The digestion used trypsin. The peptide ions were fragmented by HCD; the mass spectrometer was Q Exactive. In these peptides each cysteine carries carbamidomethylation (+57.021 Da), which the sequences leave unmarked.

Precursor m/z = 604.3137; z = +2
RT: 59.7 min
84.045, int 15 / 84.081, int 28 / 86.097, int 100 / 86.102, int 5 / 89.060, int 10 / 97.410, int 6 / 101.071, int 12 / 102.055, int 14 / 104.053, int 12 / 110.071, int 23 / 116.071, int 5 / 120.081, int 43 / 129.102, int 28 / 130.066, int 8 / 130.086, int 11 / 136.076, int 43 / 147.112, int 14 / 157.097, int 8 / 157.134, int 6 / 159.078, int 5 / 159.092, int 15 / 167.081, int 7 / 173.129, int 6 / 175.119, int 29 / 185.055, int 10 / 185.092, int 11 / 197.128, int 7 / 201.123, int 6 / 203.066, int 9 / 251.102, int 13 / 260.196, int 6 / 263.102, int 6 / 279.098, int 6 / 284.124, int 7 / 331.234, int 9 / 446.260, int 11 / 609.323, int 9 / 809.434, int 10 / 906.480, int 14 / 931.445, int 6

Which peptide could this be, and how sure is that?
{"DSVPSIYDALK": 0.99}

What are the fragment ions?
84.08 Imm-K-NH3, 86.10 Imm-L/I, 129.10 y1-H2O, 130.09 y1-NH3, 136.08 Imm-Y, 147.11 y1, 157.10 int(PS-CO), 167.08 int(PS-H2O), 173.13 int(SI-CO), 185.06 b2-H2O, 185.09 int(PS), 197.13 int(VP), 201.12 int(SI), 203.07 b2, 251.10 int(YD-CO), 260.20 y2, 279.10 int(YD), 284.12 b3-H2O, 331.23 y3, 446.26 y4, 609.32 y5, 809.43 y7

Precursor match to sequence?
Theoretical m/z 604.3139; mass error -0.3 ppm.

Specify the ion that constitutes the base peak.
The annotation at m/z 86.097 is Imm-L/I, which stands for the immonium ion of leucine or isoleucine.

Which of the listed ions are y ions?
y1, y2, y3, y4, y5 and y7.

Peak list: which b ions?
b2.